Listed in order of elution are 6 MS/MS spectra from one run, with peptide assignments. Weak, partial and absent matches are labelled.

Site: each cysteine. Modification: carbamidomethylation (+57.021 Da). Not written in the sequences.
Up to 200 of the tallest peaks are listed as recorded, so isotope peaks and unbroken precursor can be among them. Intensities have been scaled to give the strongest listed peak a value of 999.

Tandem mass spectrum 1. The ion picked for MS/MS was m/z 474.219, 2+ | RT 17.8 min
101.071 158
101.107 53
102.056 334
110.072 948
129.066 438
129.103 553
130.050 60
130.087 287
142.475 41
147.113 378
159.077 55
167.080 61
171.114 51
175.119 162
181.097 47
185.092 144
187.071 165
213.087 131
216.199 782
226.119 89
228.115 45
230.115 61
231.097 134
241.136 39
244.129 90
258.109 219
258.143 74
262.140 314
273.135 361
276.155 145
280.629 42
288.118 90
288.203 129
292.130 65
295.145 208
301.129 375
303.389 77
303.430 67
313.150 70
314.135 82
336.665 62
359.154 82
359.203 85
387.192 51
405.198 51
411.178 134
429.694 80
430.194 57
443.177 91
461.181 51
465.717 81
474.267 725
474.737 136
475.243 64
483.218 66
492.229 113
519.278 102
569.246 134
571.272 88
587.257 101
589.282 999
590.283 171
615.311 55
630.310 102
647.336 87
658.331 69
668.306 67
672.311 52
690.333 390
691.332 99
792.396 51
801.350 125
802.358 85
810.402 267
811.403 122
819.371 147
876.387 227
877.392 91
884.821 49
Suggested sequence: AGETPSEEK (confidence 0.99)
Fragment ions: 147.113 = y1 | 276.155 = y2 | 405.198 = y3 | 492.229 = y4 | 589.282 = y5 | 295.145 = y5(2+) | 690.333 = y6 | 819.371 = y7 | 876.387 = y8 | 129.066 = b2 | 258.109 = b3 | 359.154 = b4 | 129.103 = y1-H2O | 130.087 = y1-NH3 | 258.143 = y2-H2O | 387.192 = y3-H2O | 571.272 = y5-H2O | 672.311 = y6-H2O | 336.665 = y6-H2O(2+) | 429.694 = y8-H2O(2+) | 101.071 = a2 | 230.115 = a3 | 288.118 = internal GET | 314.135 = internal PSE | 443.177 = internal PSEE | 101.107 = imm(K) | 102.056 = imm(E) | 430.194 = y8-H2O(2+) iso1 | 590.283 = y5 iso1 | 691.332 = y6 iso1 | 877.392 = y8 iso1

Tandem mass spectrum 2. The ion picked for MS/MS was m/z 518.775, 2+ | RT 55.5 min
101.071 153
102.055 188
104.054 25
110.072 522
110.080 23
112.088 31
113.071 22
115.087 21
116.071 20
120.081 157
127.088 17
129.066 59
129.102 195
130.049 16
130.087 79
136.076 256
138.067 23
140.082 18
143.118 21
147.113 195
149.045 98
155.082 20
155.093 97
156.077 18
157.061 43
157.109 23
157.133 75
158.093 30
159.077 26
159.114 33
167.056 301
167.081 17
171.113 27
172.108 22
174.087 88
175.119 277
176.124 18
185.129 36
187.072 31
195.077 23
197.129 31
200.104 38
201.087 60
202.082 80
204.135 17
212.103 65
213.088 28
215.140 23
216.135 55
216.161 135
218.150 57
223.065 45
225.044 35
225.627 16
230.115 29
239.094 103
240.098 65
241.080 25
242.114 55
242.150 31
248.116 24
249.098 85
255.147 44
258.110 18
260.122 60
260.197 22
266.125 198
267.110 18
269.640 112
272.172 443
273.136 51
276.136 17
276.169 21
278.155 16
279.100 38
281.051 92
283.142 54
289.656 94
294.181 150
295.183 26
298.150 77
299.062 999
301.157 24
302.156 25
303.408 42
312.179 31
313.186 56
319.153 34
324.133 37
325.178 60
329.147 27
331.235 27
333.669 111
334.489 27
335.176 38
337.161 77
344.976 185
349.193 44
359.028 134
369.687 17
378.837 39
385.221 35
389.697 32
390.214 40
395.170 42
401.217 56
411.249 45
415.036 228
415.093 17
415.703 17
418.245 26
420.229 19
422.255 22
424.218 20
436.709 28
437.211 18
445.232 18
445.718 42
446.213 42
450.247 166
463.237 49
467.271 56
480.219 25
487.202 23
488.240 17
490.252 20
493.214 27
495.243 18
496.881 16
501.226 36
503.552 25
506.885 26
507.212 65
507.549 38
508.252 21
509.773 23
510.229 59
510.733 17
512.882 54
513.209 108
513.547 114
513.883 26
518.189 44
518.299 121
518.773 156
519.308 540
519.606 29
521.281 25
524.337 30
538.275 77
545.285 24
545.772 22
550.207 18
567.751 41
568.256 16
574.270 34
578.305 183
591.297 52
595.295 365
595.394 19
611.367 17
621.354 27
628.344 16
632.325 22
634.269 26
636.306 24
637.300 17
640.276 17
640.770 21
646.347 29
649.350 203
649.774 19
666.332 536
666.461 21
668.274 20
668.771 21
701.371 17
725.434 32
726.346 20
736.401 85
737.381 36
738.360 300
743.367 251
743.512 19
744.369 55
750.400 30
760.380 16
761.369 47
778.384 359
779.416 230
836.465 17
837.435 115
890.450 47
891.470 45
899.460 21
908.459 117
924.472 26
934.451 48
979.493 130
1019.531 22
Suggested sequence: KEDGNKAFK (confidence 0.45)
Fragment ions: 147.113 = y1 | 294.181 = y2 | 779.416 = y7 | 908.459 = y8 | 743.367 = b7 | 890.450 = b8 | 445.718 = b8(2+) | 129.102 = y1-H2O | 130.087 = y1-NH3 | 276.169 = y2-H2O | 446.213 = y8-NH3(2+) | 726.346 = b7-NH3 | 436.709 = b8-H2O(2+) | 509.773 = parent-H2O(2+) | 518.773 = parent(2+) | 102.055 = imm(E) | 120.081 = imm(F) | 295.183 = y2 iso1 | 437.211 = b8-H2O(2+) iso1 | 744.369 = b7 iso1
Likely co-fragmented peptide: HQALQAEIAGHEPR/3 at m/z 519.60, with 175.119 = y1 | 266.125 = b2 | 272.172 = y2 | 337.161 = b3 | 401.217 = y3 | 450.247 = b4 | 538.275 = y4 | 578.305 = b5 | 595.295 = y5 | 666.332 = y6 | 778.384 = b7 | 891.470 = b8 | 979.493 = y9 | 1019.531 = b10

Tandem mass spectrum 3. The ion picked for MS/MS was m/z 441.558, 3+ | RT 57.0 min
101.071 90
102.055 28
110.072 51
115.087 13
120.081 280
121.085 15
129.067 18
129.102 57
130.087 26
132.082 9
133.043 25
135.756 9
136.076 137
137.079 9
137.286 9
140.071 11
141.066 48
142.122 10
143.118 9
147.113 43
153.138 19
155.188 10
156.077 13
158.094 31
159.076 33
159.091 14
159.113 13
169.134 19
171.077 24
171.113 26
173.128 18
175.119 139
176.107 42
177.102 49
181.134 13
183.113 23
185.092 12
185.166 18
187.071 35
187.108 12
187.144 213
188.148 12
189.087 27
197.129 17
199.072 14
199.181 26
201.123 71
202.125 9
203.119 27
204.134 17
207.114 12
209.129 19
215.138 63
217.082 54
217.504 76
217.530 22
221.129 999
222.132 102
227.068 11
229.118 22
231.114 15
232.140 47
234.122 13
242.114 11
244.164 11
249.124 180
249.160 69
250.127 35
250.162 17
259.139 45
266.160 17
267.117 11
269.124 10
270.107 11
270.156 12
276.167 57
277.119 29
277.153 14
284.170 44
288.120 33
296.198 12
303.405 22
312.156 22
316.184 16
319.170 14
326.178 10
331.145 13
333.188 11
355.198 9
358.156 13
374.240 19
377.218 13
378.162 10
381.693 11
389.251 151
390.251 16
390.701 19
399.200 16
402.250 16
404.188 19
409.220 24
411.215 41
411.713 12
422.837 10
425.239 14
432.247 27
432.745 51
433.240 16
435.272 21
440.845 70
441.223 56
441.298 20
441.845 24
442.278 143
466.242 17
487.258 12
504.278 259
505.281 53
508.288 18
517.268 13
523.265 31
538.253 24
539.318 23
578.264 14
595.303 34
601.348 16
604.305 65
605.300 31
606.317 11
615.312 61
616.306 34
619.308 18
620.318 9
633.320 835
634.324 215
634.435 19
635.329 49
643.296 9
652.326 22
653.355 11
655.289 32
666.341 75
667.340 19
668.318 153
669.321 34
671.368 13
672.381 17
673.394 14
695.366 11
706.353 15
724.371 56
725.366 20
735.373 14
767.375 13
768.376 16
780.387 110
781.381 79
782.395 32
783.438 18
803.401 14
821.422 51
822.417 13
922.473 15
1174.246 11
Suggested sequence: ADTLTPPEVDHK (confidence 0.90)
Fragment ions: 147.113 = y1 | 284.170 = y2 | 399.200 = y3 | 724.371 = y6 | 821.422 = y7 | 411.215 = y7(2+) | 922.473 = y8 | 187.071 = b2 | 288.120 = b3 | 129.102 = y1-H2O | 130.087 = y1-NH3 | 266.160 = y2-H2O | 706.353 = y6-H2O | 803.401 = y7-H2O | 270.107 = b3-H2O | 159.076 = a2 | 102.055 = imm(E) | 110.072 = imm(H) | 411.713 = y7(2+) iso1
Likely co-fragmented peptide: TFEDITR/2 at m/z 441.22, with 175.119 = y1 | 249.124 = b2 | 276.167 = y2 | 389.251 = y3 | 504.278 = y4 | 633.320 = y5 | 780.387 = y6

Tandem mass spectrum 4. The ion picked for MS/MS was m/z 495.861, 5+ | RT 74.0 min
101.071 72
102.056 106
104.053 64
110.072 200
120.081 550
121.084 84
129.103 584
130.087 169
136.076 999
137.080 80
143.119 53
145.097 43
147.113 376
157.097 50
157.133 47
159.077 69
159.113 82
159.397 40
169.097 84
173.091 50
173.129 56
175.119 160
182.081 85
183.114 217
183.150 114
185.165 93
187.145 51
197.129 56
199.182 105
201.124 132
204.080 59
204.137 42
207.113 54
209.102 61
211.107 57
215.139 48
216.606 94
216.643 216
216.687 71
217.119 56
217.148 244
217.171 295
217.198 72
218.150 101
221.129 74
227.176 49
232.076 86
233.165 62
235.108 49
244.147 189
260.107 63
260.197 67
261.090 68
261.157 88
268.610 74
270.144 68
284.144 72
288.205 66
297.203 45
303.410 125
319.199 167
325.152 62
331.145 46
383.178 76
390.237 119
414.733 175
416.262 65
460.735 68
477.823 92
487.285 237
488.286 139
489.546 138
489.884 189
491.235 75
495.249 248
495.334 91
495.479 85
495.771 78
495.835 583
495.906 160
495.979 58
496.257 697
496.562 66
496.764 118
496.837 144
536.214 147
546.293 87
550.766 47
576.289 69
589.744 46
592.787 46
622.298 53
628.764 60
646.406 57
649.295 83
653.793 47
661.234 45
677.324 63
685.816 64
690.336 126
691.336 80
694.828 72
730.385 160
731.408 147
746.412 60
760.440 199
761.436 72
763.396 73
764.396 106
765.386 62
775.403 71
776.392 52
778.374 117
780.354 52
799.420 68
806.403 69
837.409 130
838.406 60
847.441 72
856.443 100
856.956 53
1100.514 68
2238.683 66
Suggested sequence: TSETKHDTSLKPISVSYNPATAK (confidence 0.90)
Fragment ions: 147.113 = y1 | 319.199 = y3 | 390.237 = y4 | 487.285 = y5 | 244.147 = y5(2+) | 764.396 = y7 | 1100.514 = b10 | 550.766 = b10(2+) | 763.396 = b14(2+) | 856.443 = b16(2+) | 129.103 = y1-H2O | 130.087 = y1-NH3 | 201.124 = y2-NH3 | 847.441 = b16-H2O(2+) | 270.144 = internal PAT | 102.056 = imm(E) | 110.072 = imm(H) | 136.076 = imm(Y) | 137.080 = imm(Y) iso1 | 488.286 = y5 iso1

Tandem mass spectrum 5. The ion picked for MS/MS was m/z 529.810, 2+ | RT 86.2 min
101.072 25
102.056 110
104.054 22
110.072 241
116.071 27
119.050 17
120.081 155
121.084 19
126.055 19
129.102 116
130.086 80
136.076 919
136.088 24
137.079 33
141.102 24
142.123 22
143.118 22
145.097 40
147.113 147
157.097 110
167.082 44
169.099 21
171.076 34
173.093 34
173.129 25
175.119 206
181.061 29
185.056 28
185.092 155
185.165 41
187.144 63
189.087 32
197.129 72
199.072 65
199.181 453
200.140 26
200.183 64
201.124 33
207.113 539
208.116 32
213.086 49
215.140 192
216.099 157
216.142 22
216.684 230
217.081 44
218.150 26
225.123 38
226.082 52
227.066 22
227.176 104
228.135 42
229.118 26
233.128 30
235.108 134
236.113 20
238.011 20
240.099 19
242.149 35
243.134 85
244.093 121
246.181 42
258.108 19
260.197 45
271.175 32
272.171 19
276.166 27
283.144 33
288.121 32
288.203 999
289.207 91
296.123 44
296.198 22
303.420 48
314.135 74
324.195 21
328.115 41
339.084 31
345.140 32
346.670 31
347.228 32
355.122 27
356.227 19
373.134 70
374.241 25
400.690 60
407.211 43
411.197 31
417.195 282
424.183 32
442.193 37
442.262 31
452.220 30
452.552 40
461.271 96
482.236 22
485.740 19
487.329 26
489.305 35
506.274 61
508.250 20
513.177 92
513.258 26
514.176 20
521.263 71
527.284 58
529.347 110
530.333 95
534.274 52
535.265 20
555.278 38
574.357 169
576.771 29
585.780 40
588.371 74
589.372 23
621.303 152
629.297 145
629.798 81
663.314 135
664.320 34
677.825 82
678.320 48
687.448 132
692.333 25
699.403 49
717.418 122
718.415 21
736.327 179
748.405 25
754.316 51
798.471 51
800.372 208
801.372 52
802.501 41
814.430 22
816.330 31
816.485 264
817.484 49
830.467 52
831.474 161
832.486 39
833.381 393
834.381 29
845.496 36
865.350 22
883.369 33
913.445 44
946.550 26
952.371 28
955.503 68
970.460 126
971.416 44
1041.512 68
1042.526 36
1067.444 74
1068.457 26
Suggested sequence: ELVETLQVK (confidence 0.90)
Fragment ions: 147.113 = y1 | 246.181 = y2 | 374.241 = y3 | 487.329 = y4 | 588.371 = y5 | 717.418 = y6 | 816.485 = y7 | 243.134 = b2 | 129.102 = y1-H2O | 130.086 = y1-NH3 | 356.227 = y3-H2O | 699.403 = y6-H2O | 798.471 = y7-H2O | 225.123 = b2-H2O | 324.195 = b3-H2O | 102.056 = a1 | 215.140 = a2 | 101.072 = imm(Q) | 216.142 = a2 iso1 | 589.372 = y5 iso1 | 718.415 = y6 iso1 | 817.484 = y7 iso1
Likely co-fragmented peptide: LIPDDVMTR/2 at m/z 530.28, with 175.119 = y1 | 227.176 = b2 | 276.166 = y2 | 407.211 = y3 | 506.274 = y4 | 621.303 = y5 | 736.327 = y6 | 833.381 = y7

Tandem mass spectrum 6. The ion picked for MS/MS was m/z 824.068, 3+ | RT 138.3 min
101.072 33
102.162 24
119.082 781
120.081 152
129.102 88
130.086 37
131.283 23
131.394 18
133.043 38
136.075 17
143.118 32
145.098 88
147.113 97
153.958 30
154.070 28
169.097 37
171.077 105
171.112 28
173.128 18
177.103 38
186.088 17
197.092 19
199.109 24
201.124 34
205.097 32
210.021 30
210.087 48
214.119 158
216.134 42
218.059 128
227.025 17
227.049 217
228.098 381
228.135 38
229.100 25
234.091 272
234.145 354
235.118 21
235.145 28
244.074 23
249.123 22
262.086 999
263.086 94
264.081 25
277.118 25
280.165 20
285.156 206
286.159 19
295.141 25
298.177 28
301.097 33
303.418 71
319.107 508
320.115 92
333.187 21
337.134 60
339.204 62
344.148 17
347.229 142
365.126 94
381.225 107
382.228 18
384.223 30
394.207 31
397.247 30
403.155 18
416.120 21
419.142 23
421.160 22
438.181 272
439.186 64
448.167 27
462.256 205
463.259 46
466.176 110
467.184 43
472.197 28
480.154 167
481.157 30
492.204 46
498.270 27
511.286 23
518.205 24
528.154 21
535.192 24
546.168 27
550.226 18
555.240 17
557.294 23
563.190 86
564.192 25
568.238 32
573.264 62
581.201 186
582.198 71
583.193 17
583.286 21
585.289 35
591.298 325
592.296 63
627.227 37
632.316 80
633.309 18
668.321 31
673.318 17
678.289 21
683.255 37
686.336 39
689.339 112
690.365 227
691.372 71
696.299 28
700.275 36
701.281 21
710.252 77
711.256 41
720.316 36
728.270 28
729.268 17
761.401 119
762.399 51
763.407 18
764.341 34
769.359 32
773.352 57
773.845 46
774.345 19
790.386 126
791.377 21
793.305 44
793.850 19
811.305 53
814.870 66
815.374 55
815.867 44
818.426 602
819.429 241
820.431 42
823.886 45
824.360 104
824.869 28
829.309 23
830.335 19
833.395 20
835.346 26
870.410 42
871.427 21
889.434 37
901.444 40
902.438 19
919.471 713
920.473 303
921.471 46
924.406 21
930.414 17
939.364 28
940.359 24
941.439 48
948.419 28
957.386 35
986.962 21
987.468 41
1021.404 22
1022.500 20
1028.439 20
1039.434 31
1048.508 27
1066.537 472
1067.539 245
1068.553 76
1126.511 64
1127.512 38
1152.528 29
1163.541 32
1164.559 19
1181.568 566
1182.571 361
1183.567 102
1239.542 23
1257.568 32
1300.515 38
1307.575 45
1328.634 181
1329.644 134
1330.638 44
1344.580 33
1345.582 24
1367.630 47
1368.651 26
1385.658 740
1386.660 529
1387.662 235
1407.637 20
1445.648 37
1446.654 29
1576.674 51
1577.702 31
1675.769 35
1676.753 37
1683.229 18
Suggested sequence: VNAVNPTVVMTSMGQATWSDPHK (confidence 0.90)
Fragment ions: 147.113 = y1 | 381.225 = y3 | 583.286 = y5 | 769.359 = y6 | 870.410 = y7 | 941.439 = y8 | 1257.568 = y11 | 1445.648 = y13 | 1576.674 = y14 | 1675.769 = y15 | 986.962 = y18(2+) | 214.119 = b2 | 285.156 = b3 | 384.223 = b4 | 498.270 = b5 | 129.102 = y1-H2O | 130.086 = y1-NH3 | 197.092 = b2-NH3 | 101.072 = imm(Q) | 286.159 = b3 iso1 | 382.228 = y3 iso1 | 987.468 = y18(2+) iso1 | 1446.654 = y13 iso1
Likely co-fragmented peptide: TCGFDFTGAVEDISK/2 at m/z 823.87, with 234.145 = y2 | 262.086 = b2 | 319.107 = b3 | 347.229 = y3 | 462.256 = y4 | 466.176 = b4 | 581.201 = b5 | 591.298 = y5 | 690.365 = y6 | 728.270 = b6 | 761.401 = y7 | 818.426 = y8 | 919.471 = y9 | 1066.537 = y10 | 1181.568 = y11 | 1300.515 = b12 | 1328.634 = y12 | 1385.658 = y13

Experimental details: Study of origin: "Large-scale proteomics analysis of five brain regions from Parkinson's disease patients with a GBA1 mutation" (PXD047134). Organism(s): Homo sapiens. Tissue lysed in 5% SDS, S-Trap digestion with trypsin, nanoUPLC C18 (T3 HSS) 150 min gradient, Q Exactive HFX, data-dependent acquisition Top20. Sample conditions: material: brain tissue; clinical group: idiopathic Parkinson's disease. The sample was digested using trypsin. The experiment used HCD for fragmentation.